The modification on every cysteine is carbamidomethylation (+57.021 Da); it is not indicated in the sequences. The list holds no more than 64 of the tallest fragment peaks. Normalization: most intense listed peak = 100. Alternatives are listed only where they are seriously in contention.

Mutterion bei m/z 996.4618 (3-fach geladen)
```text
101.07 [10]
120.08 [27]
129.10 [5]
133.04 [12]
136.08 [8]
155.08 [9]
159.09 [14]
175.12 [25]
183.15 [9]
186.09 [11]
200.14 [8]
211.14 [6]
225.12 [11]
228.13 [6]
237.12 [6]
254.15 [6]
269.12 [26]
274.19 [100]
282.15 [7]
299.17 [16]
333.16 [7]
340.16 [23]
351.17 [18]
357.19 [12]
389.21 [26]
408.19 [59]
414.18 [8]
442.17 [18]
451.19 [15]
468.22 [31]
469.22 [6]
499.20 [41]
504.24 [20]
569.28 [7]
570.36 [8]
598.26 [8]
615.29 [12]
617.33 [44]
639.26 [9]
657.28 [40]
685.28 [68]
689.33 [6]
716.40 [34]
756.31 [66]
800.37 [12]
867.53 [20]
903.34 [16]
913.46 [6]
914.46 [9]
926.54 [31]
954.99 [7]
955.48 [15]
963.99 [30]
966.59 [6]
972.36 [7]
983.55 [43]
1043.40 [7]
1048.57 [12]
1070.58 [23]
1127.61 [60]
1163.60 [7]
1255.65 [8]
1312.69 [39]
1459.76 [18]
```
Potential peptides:
1. (-17.03)-QLGCGWAM(+15.99)SAPGNAQFGQGSGPIVLDDVR 0.99
PTMs: cyclisation to pyroglutamate on the N-terminus and oxidation on M8 | Elemental formula: C128H195N37O42S2 | Share of listed intensity explained: 78% | Cleavages seen: 20 of 28 | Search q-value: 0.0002 | Species: Homo sapiens | Order taken from the database: Q1-L2, S9-A10, P11-Q15, G17-Q18, P22-I23
Assigned peaks: 101.07: immonium Q, 120.08: immonium F, 133.04: immonium C(cam), 155.08: internal PG, 159.09: immonium W, 175.12: y1, 183.15: internal PI-CO, 186.09: internal NA, 211.14: internal PI, 225.12: b2, 254.15: a3, 269.12: internal PGN, 274.19: y2, 282.15: b3, 333.16: internal QFG, 340.16: internal APGN, 389.21: y3, 414.18: a4, 442.17: b4, 468.22: internal PGNAQ, 499.20: b5, 504.24: y4, 615.29: internal PGNAQF, 617.33: y5, 657.28: a6, 685.28: b6, 716.40: y6, 756.31: b7, 903.34: b8, 926.54: y8, 954.99: y19-H2O(2+), 955.48: y19-NH3(2+), 963.99: y19(2+), 972.36: b9-H2O, 983.55: y9, 1043.40: b10-H2O, 1070.58: y10, 1127.61: y11, 1312.69: y13, 1459.76: y14

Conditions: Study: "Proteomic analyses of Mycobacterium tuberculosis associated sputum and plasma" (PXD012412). Organisms in this study: Mycobacterium tuberculosis and Homo sapiens. Sample details: extract: FASP tryptic digest. Proteins were subjected to digestion with trypsin. Spectra from Q Exactive, fragmentation method HCD.